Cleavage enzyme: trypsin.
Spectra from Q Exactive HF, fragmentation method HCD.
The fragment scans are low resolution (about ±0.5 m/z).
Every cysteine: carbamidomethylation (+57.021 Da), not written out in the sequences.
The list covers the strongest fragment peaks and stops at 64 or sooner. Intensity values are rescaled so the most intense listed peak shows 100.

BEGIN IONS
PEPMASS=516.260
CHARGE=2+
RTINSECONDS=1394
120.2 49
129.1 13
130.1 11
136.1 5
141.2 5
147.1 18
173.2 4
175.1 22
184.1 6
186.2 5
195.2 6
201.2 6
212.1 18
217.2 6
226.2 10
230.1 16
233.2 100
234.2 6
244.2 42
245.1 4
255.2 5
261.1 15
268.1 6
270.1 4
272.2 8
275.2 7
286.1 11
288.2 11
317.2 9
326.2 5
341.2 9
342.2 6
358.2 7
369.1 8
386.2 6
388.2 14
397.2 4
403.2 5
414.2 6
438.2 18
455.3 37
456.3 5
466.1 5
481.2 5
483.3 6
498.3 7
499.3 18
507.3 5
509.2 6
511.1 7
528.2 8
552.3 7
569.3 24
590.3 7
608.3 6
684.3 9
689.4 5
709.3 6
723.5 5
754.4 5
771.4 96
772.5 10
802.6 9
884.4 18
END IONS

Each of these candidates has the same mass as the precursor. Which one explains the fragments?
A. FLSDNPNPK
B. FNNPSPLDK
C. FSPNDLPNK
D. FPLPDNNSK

Answer: A (FLSDNPNPK). Matching the b and y ions to the spectrum gives 11 for A, 3 for B, 5 for C and 7 for D.

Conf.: very strong
Marked peaks: 147.1 [y1 +K] | 244.2 [y2 +P] | 358.2 [y3 +N] | 455.3 [y4 +P] | 569.3 [y5 +N] | 684.3 [y6 +D] | 771.4 [y7 +S] | 386.2 [y7^2+] | 884.4 [y8 +L] | 261.1 [b2 +FL] | 129.1 [y1-H2O] | 226.2 [y2-H2O] | 341.2 [y3-NH3] | 438.2 [y4-NH3] | 552.3 [y5-NH3] | 754.4 [y7-NH3] | 233.2 [a2] | 507.3 [precursor-H2O^2+] | 456.3 [y4 M+1] | 772.5 [y7 M+1]